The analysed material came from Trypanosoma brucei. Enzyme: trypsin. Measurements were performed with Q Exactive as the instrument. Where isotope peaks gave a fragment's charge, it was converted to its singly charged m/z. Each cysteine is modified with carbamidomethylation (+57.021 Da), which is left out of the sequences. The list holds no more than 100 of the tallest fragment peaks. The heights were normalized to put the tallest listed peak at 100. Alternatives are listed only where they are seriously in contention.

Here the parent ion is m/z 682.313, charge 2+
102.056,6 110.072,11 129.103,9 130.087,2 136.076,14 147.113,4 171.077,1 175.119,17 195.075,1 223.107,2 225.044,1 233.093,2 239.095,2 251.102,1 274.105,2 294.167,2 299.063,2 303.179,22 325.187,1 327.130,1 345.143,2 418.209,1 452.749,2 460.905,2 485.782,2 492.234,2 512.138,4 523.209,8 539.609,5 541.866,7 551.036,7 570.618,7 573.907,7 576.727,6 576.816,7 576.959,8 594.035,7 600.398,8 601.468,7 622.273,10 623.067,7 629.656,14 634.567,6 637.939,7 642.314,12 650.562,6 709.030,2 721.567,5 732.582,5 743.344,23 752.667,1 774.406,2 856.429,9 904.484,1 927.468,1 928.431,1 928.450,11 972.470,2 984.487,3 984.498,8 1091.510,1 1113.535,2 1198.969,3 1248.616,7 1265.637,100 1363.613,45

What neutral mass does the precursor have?
Using (m/z − 1.00728) × 2, the mass is 1362.611 Da.

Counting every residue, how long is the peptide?
12 residues long.

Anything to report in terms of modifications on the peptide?
No, nothing to report.

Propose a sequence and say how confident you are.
{"YSEGAITSHDQR": 0.99}

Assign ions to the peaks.
102.056: immonium E; 110.072: immonium H; 136.076: immonium Y; 175.119: y(1); 223.107: a(2); 233.093: b(2)-18; 251.102: b(2); 274.105: internal SEG; 303.179: y(2); 345.143: internal SEGA; 418.209: y(3); 743.344: y(6); 856.429: y(7); 927.468: y(8); 984.487: y(9); 1113.535: y(10)

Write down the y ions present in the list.
y1, y2, y3, y6, y7, y8, y9 and y10.

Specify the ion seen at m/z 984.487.
The signal at m/z 984.487 corresponds to y(9), namely the last 9 residues (GAITSHDQR), charge 1+.